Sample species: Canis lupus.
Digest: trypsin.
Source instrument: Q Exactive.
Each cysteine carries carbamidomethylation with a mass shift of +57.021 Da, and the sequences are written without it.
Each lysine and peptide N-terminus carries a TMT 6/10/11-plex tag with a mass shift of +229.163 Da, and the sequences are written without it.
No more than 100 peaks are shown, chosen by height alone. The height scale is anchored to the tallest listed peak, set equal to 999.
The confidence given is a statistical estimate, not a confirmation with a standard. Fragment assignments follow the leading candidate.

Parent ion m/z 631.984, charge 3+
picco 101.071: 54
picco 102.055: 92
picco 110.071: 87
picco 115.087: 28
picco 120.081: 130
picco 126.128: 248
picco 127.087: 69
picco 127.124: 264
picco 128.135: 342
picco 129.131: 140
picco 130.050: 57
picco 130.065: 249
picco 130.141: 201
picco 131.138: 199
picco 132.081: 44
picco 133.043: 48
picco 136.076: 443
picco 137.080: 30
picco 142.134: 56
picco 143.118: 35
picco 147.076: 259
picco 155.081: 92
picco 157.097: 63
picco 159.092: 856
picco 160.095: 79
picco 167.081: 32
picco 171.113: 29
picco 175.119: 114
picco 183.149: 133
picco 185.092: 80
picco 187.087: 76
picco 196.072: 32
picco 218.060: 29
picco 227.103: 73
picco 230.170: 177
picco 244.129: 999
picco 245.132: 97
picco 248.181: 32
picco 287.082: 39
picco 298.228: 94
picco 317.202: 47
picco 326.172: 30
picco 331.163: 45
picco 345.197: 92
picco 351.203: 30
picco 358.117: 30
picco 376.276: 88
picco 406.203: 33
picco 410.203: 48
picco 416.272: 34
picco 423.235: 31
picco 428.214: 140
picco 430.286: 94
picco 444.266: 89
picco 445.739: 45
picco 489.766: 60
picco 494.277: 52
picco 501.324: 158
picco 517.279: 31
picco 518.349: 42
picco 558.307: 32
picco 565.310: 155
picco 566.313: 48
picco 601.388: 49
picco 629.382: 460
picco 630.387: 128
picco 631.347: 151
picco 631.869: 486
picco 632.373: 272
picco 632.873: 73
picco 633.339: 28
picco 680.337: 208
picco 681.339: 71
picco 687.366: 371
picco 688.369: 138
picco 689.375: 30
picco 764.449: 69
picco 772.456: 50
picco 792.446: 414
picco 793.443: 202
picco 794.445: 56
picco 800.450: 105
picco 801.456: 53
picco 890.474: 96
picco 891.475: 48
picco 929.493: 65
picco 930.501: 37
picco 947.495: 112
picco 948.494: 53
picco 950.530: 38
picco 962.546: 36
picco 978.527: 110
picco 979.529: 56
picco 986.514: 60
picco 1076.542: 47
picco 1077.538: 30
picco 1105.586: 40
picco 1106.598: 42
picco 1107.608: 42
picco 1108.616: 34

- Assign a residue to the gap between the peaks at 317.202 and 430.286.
  The observed gap, 113.084, agrees with the residue mass of leucine or isoleucine (L/I), 113.084.

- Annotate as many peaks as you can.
  imm Q (101.071) | tag reporter (126.128) | tag reporter (127.124) | tag reporter (128.135) | tag reporter (129.131) | tag reporter (130.141) | tag reporter (131.138) | imm C(cam) (133.043) | imm Y (136.076) | imm Y 13C (137.080) | internal LG-CO (143.118) | y1 (147.076) | internal PS-CO (157.097) | imm W (159.092) | imm W 13C (160.095) | internal PS-H2O (167.081) | internal LG (171.113) | internal PS (185.092) | internal GC (218.060) | y2-NH3 (227.103) | whole tag (230.170) | y2 (244.129) | y2 13C (245.132) | b1 (317.202) | y3 (331.163) | y4-H2O (410.203) | y4 (428.214) | b2 (430.286) | b3 (501.324) | a4 (601.388) | b4 (629.382) | b4 13C (630.387) | a5 (764.449) | b5 (792.446) | b5 13C (793.443) | b5 13C2 (794.445) | a6 (950.530) | b6 (978.527) | b6 13C (979.529)

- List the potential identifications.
  SIAQYWLGCSAPSPQ (secure, 99%)

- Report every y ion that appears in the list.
  y1, y2, y3 and y4.

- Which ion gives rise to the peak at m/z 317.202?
  Peak m/z 317.202 -> b1: the first residue (S), charge 1+.

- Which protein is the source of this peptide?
  Vitronectin (VTN, A0A8C0T6T8), residues 456 to 470.